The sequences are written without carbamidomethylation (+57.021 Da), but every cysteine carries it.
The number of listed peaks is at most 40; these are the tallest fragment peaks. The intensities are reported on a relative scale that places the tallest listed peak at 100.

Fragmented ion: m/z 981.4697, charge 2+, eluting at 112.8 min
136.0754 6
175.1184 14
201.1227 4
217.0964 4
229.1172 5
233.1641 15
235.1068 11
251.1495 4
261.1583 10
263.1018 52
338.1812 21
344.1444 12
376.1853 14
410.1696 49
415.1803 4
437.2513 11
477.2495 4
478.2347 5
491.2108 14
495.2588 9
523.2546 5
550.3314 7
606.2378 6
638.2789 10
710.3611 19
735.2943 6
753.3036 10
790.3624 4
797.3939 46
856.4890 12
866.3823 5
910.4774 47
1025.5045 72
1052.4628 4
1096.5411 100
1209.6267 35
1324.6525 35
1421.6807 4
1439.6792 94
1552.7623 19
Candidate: FDFIDDLADLSCLVYR, probability 99%
Formula: C89H132N20O28S; Theoretical neutral mass: 1960.9241 Da; Error: +0.4 ppm; Explained intensity: 95%; Order not shown by the fragments: F1-D2
Fragment assignments:
y1 +R	175.1184
y2 +Y	338.1812
y3 +V	437.2513
y4 +L	550.3314
y5 +C	710.3611
y6 +S	797.3939
y7 +L	910.4774
y8 +D	1025.5045
y9 +A	1096.5411
y10 +L	1209.6267
y11 +D	1324.6525
y12 +D	1439.6792
y13 +I	1552.7623
b2 +FD	263.1018
b3 +F	410.1696
b4 +I	523.2546
b5 +D	638.2789
b6 +D	753.3036
b7 +L	866.3823
b9 +AD	1052.4628
y12-H2O	1421.6807
b6-H2O	735.2943
a2	235.1068
a4	495.2588
int. LS	201.1227
int. ID	229.1172
int. FI-CO	233.1641
int. FI	261.1583
int. IDD	344.1444
int. DFI	376.1853
int. DDLA	415.1803
int. DFID	491.2108
imm(Y)	136.0754

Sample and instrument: The sample was obtained from Homo sapiens. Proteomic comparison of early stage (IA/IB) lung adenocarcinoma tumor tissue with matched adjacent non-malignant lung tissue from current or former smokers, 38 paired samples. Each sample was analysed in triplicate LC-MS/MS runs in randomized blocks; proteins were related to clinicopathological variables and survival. The sample: material: lung tissue; clinical group: lung adenocarcinoma tumor; method: nanoLC-MS/MS, Q Exactive Plus, data-dependent, label-free. The fragmentation method was HCD.